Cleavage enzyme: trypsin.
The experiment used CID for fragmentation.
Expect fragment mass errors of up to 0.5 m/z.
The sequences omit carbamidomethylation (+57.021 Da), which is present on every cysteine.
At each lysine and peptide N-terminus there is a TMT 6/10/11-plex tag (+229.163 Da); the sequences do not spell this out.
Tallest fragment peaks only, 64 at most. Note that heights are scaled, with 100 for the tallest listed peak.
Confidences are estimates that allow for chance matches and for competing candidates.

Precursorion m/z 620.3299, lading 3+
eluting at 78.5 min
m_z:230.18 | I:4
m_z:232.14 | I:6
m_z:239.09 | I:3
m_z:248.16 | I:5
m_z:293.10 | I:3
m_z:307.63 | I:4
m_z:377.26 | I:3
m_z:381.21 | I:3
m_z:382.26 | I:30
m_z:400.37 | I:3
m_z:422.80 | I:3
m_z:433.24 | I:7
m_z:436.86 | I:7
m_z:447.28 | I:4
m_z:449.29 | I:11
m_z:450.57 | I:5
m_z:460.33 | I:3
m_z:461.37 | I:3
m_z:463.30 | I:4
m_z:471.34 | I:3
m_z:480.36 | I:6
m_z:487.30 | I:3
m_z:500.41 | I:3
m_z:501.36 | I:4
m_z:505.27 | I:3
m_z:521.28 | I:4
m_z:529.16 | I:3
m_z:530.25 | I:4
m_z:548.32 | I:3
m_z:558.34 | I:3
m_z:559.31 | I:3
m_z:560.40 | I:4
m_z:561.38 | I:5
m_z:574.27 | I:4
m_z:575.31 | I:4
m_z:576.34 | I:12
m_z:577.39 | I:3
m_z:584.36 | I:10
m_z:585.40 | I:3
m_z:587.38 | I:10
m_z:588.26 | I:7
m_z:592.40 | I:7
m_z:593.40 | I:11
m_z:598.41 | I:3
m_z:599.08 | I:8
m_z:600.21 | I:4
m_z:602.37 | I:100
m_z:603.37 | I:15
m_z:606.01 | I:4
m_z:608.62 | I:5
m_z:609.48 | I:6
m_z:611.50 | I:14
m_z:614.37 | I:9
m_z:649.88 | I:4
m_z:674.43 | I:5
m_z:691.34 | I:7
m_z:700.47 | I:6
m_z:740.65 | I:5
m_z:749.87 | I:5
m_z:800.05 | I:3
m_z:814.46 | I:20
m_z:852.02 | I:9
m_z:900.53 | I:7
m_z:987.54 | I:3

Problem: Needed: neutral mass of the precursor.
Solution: 1857.968 Da = 3 × (m/z − 1.00728).

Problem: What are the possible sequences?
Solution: LRDEESPEITVEGR, 0.99

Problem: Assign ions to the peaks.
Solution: 232.14 is y2, 460.33 is y4, 561.38 is y5, 584.36 is b8-H2O++, 593.40 is b8++, 649.88 is b9++, 674.43 is y6, 814.46 is b12++, 900.53 is y8, 987.54 is y9

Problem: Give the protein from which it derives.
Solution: Endothelin-converting enzyme 2 (Ece2, B2RQR8), residues 22 to 35; the same sequence is also encoded elsewhere (other genes: 4).